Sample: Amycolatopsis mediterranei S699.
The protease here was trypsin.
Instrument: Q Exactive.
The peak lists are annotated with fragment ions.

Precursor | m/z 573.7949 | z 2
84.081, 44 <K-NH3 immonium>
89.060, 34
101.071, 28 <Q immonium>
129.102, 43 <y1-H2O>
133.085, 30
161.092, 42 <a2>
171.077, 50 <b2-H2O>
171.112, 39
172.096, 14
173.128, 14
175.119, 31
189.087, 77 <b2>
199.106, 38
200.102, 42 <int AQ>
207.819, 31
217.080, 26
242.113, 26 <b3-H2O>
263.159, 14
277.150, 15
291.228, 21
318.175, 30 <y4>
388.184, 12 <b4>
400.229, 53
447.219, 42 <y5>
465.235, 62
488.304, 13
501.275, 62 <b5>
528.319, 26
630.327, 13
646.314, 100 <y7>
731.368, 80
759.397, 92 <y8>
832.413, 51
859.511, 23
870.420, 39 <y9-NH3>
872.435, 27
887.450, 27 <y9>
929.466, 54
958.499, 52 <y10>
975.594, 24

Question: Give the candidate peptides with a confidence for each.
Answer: TSAQLAQEGGGK (prob. 90%)

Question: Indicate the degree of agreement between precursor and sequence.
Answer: The calculated m/z is 573.7911, so the error is +6.6 ppm.

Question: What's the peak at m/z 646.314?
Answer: The identity of the m/z 646.314 peak is y7: the last 7 residues (AQEGGGK), charge 1+.

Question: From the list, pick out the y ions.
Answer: y4, y5, y7, y8, y9 and y10.

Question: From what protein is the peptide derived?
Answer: Uncharacterized protein (RAM_03060, A0A9R0U610), residues 142 to 153.